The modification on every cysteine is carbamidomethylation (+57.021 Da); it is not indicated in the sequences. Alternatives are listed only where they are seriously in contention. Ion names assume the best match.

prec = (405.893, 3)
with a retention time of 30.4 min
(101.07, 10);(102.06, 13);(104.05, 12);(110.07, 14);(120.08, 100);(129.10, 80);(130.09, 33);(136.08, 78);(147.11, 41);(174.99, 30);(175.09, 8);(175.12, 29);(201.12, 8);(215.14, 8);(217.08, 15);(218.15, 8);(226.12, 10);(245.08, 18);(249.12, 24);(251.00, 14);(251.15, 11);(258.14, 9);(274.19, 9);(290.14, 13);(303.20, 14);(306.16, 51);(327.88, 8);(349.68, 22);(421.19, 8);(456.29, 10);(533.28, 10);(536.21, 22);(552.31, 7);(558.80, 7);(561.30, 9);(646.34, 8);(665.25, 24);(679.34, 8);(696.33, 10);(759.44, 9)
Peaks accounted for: 129.10: y1-H2O, 147.11: y1, 130.09: y1-NH3, 102.06: immonium E, 101.07: immonium Q, 258.14: y2-NH3, 759.44: y6, 558.80: y9++
Likeliest peptide: VDELNKEIQK (0.90); VKDLNQEIEK (0.05)
Mods: none
Chemical formula: C52H90N14O19
Monoisotopic mass: 1214.6507 Da
Share of listed intensity explained: 24%
Backbone bonds with an ion: 3 of 9
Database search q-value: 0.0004
Protein: Formin-binding protein 1 (FNBP1, Q96RU3)
Organism: Homo sapiens

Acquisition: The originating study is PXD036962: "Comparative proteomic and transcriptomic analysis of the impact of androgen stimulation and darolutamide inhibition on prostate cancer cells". Taxonomy: Homo sapiens. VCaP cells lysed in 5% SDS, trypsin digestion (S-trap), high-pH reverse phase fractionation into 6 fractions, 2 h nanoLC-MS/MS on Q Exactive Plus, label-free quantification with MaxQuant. Sample conditions: strain: VCaP; material: prostate cancer cell line. Proteolysis was carried out with trypsin. For these measurements the instrument was Q Exactive Plus and fragmentation was done by HCD.